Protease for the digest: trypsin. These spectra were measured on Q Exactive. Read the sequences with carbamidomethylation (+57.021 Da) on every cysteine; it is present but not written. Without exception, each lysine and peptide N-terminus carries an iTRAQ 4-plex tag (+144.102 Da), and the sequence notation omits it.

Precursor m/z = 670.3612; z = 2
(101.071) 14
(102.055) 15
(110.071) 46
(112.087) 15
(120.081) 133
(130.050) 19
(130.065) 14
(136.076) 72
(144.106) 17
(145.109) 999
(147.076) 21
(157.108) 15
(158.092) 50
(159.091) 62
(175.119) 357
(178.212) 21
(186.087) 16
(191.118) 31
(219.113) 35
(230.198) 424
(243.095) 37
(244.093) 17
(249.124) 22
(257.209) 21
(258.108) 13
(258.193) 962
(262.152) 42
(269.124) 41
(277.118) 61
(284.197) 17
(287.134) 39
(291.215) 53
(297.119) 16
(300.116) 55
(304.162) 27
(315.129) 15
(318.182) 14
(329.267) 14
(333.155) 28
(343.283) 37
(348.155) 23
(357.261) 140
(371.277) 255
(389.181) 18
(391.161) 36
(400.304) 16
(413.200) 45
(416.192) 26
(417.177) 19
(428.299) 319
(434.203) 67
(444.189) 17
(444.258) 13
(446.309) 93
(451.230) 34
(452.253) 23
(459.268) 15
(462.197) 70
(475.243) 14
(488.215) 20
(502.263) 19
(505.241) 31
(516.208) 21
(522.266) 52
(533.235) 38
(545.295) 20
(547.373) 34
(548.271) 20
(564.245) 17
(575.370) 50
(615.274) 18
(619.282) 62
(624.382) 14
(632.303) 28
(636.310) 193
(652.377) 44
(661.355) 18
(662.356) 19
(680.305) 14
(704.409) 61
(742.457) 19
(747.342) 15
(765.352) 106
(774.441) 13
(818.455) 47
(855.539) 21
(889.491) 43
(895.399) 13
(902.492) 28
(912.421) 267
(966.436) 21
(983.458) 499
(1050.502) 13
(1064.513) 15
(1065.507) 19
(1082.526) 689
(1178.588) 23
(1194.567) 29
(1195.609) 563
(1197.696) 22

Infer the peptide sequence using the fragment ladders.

The precursor appears at m/z 670.3612 with charge 2+; its neutral mass is 1338.708 Da.

From the C-terminus, the y series, with water plus one proton (19.018) as its origin:
y1 175.119: +156.101 = R
y2 304.162: +129.043 = E
y3 451.230: +147.068 = F
y4 522.266: +71.036 = A
y5 636.310: +114.044 = N
y6 765.352: +129.042 = E
y7 912.421: +147.069 = F
y8 983.458: +71.037 = A
y9 1082.526: +99.068 = V
Step from the final y ion to the whole peptide (MH+): 257.19 = L/I with the terminal +144.10

The b ions, taken from the N-terminus, build up from a proton (1.007):
b1 258.193: +257.186 = L/I with the terminal +144.10
b2 357.261: +99.068 = V
b3 428.299: +71.038 = A
b4 575.370: +147.071 = F
b5 704.409: +129.039 = E
b6 818.455: +114.046 = N
b7 889.491: +71.036 = A
Whole peptide (MH+, less water) minus the last b ion: 432.21 = a gap, perhaps C(+57.02) + K(+144.10)

The sequence assigned to this spectrum is IVAFENAFER, and its computed mass is 1338.705 Da. The ladders do not distinguish L from I.

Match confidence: firm
Interpreted peaks:
102.055 → immonium E
112.087 → immonium R-NH3
120.081 → immonium F
145.109 → cleaved tag
157.108 → y1-H2O
158.092 → y1-NH3
175.119 → y1
186.087 → NA internal
191.118 → AF-CO internal
219.113 → AF internal
230.198 → a1
244.093 → EN internal
249.124 → FE-CO internal
258.193 → b1
277.118 → FE internal
287.134 → y2-NH3
297.119 → ENA-H2O internal
304.162 → y2
315.129 → ENA internal
318.182 → VAF internal
329.267 → a2
333.155 → NAF internal
348.155 → AFE internal
357.261 → b2
391.161 → FEN internal
400.304 → a3
428.299 → b3
434.203 → y3-NH3
451.230 → y3
462.197 → AFEN internal
505.241 → y4-NH3
522.266 → y4
547.373 → a4
575.370 → b4
619.282 → y5-NH3
636.310 → y5
661.355 → precursor-H2O 2+
704.409 → b5
747.342 → y6-H2O
765.352 → y6
818.455 → b6
889.491 → b7
895.399 → y7-NH3
912.421 → y7
966.436 → y8-NH3
983.458 → y8
1064.513 → y9-H2O
1065.507 → y9-NH3
1082.526 → y9